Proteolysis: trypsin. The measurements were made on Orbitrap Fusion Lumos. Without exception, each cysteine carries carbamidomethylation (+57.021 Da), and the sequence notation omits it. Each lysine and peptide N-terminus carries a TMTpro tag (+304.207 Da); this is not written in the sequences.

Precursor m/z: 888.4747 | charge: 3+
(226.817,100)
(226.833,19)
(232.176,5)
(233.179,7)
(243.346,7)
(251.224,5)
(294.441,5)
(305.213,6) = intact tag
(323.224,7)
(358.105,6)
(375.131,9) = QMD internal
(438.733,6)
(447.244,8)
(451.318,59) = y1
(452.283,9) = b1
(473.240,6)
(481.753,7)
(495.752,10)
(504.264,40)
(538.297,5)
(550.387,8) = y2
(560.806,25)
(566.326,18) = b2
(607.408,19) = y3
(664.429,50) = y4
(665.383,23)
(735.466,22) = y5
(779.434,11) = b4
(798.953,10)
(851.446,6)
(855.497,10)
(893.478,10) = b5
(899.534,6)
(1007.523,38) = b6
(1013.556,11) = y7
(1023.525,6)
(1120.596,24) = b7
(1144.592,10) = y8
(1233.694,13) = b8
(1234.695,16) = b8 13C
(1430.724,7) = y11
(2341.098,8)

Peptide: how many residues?
Peptide length = 19 residues.

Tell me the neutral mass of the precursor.
The expression (m/z − 1.00728) × 3 evaluates to 2662.402 Da.

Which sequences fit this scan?
FNVNNNIISAQMDYAGGVK 0.99